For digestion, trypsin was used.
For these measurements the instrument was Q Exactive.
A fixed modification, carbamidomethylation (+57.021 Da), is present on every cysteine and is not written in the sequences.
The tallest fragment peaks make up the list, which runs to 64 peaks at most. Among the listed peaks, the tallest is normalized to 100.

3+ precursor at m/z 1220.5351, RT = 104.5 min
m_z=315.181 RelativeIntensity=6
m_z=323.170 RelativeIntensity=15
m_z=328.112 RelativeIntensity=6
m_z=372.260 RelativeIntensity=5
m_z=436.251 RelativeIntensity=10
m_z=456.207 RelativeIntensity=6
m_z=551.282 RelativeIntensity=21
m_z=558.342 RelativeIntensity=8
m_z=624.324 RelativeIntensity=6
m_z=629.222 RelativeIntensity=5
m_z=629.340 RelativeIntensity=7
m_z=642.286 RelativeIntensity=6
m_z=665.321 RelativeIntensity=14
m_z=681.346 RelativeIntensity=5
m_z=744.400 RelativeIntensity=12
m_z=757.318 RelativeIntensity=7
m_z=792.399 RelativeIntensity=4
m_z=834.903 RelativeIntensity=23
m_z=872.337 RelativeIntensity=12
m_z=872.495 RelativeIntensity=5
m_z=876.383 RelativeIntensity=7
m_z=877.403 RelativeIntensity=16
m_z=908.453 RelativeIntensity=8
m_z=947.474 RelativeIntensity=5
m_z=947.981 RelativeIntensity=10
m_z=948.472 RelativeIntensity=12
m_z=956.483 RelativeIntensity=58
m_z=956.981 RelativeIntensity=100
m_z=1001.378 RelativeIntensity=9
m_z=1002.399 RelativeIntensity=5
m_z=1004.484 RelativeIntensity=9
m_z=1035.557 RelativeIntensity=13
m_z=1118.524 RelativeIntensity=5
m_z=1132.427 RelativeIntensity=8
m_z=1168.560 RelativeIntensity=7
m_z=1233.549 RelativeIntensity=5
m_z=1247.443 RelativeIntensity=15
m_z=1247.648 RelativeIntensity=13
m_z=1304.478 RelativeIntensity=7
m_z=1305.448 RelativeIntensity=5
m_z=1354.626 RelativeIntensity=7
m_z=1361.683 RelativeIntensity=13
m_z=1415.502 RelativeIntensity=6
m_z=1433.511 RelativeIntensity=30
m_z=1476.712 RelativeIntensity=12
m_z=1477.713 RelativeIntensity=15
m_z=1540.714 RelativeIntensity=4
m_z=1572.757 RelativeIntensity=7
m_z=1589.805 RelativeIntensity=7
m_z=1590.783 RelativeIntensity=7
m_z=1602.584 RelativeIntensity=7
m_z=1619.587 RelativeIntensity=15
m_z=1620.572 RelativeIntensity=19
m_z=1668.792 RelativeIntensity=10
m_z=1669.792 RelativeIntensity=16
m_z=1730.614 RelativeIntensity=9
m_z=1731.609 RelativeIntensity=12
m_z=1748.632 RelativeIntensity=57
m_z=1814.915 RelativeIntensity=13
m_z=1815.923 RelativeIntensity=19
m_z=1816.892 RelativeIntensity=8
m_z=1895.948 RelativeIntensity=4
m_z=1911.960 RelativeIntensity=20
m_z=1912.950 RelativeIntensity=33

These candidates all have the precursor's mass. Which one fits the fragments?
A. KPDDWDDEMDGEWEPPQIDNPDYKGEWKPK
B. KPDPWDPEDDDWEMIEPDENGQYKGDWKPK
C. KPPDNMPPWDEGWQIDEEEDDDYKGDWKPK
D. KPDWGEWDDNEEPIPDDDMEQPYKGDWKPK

Answer: A
How many b and y ions does each candidate match? 25 for A, 3 for B, 2 for C and 2 for D.

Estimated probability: 99%
Ion assignments: 372.260 (y3), 558.342 (y4), 744.400 (y6), 872.495 (y7), 1035.557 (y8), 1247.648 (y10), 624.324 (y10²⁺), 1361.683 (y11), 681.346 (y11²⁺), 1476.712 (y12), 1589.805 (y13), 1814.915 (y15), 1911.960 (y16), 956.483 (y16²⁺), 456.207 (b4), 642.286 (b5), 757.318 (b6), 872.337 (b7), 1001.378 (b8), 1132.427 (b9), 1247.443 (b10), 1304.478 (b11), 1433.511 (b12), 1619.587 (b13), 1748.632 (b14), 1572.757 (y13-NH3), 947.474 (y16-H2O²⁺), 947.981 (y16-NH3²⁺), 323.170 (b3-H2O), 1415.502 (b12-H2O), 1602.584 (b13-NH3), 1730.614 (b14-H2O), 1731.609 (b14-NH3), 315.181 (WK internal), 328.112 (PDD internal), 551.282 (PPQID internal), 629.222 (PDDWD internal), 665.321 (PPQIDN internal), 956.981 (y16²⁺ M+1), 1477.713 (y12 M+1), 1815.923 (y15 M+1), 1912.950 (y16 M+1)